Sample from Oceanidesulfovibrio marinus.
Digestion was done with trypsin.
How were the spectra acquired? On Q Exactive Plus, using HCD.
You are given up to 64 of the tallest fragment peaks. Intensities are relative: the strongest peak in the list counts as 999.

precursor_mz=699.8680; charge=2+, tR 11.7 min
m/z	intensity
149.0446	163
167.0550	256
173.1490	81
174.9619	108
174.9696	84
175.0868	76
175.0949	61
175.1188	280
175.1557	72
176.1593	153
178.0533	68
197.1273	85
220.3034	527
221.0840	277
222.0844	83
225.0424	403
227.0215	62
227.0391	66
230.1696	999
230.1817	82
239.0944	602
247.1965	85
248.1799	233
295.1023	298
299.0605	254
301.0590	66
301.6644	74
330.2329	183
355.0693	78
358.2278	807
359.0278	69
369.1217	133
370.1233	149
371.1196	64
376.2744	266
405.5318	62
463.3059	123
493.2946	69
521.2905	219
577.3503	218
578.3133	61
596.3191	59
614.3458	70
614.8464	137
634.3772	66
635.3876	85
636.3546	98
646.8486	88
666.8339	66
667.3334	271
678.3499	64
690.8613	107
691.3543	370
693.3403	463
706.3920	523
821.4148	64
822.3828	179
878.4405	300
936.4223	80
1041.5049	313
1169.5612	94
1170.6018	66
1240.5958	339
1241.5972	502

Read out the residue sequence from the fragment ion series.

The precursor is at m/z 699.8680, its charge is 2+, and its neutral mass is 1397.721 Da.

The y ladder begins at 19.018 (water plus a proton) and is read from the C-terminus:
y1 376.2744: +357.2566 = K(+229.16)
y2 463.3059: +87.0315 = S
y3 577.3503: +114.0444 = N
y4 706.3920: +129.0417 = E
y5 821.4148: +115.0228 = D
y6 878.4405: +57.0257 = G
y7 1041.5049: +163.0644 = Y
Difference between MH+ and the last y ion: 357.22 = Q with the terminal +229.16

For the b series, read from the N-terminus and start from a proton (1.007):
b1 358.2278: +357.2205 = Q with the terminal +229.16
b2 521.2905: +163.0627 = Y
b3 578.3133: +57.0228 = G
b4 693.3403: +115.0270 = D
b5 822.3828: +129.0425 = E
b6 936.4223: +114.0395 = N
Last b -> MH+ - H2O (whole peptide): 444.30 = possibly K(+229.16) + S (order not shown)

For the matched peptide, [TMT6plex]-QYGDENSK[TMT6plex], the calculated mass is 1397.719 Da.

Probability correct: 0.99
Fragment annotation: y1+ (376.2744), y2+ (463.3059), y3+ (577.3503), y4+ (706.3920), y5+ (821.4148), y6+ (878.4405), y7+ (1041.5049), b1+ (358.2278), b2+ (521.2905), b3+ (578.3133), b4+ (693.3403), b5+ (822.3828), b6+ (936.4223), a1+ (330.2329), a2+ (493.2946), p-H2O++ (690.8613), p-NH3++ (691.3543), tag ion (230.1696)